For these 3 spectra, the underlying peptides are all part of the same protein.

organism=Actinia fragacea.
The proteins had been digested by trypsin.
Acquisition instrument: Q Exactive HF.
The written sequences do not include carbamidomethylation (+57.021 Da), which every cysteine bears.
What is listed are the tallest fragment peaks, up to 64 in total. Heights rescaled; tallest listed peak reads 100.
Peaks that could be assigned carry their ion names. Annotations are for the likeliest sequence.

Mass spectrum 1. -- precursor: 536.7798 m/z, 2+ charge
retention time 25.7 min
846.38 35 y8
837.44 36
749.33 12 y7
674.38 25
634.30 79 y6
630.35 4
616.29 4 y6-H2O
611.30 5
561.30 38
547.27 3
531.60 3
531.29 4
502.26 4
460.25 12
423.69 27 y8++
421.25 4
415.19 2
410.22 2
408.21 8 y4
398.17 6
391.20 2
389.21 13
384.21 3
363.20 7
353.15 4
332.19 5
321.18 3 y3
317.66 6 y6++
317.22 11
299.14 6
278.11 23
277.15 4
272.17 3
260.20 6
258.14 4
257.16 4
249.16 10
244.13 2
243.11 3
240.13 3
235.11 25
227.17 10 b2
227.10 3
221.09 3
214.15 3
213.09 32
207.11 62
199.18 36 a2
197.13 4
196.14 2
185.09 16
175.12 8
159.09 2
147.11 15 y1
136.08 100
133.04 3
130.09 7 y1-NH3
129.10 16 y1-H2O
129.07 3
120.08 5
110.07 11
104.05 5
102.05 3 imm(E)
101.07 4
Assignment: LLPDPESSSK (near certain, 99%)

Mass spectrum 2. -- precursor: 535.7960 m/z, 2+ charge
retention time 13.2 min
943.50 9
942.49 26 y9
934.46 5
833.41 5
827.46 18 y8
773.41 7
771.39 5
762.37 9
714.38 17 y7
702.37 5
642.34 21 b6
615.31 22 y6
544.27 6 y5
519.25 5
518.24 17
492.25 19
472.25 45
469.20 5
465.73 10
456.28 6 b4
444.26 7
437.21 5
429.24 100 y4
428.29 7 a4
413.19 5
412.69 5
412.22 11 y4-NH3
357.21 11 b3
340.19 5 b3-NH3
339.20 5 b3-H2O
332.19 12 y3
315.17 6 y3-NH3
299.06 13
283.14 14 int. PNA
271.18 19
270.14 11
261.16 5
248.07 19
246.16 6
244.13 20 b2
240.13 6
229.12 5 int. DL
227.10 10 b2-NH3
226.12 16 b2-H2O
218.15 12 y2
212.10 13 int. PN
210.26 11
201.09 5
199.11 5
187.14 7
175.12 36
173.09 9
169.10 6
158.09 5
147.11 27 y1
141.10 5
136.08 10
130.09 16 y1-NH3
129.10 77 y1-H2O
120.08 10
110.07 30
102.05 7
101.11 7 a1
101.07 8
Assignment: KDLVADPNAK (near certain, 99%)

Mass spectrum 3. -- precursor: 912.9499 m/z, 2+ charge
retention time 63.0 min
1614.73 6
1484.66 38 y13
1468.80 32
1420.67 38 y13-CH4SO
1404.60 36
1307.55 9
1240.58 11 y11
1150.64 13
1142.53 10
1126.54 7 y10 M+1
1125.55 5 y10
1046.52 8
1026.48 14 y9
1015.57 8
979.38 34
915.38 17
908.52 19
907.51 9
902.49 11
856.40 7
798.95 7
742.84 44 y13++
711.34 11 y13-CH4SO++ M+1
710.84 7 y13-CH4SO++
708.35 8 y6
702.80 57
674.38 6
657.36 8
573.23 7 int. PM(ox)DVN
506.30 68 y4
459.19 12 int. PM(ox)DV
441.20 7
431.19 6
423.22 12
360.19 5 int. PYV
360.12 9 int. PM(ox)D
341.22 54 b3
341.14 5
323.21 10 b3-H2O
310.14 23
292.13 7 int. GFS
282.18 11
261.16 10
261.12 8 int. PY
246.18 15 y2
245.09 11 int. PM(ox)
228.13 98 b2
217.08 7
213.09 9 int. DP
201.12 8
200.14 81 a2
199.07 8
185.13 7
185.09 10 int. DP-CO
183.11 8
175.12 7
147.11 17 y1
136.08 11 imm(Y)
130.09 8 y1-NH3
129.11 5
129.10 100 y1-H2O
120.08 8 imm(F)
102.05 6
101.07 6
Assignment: NLIPM(ox)DVNGFSDPYVK (near certain, 99%)

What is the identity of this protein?
Protein kinase C (LOC116297255, A0A6P8I1B0, Actinia tenebrosa).

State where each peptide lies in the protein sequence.
NLIPMDVNGFSDPYVK (180-195), LLPDPESSSK (198-207), KDLVADPNAK (321-330).

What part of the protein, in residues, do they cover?
The sequence coverage is 36 of 671 residues, equal to 5%.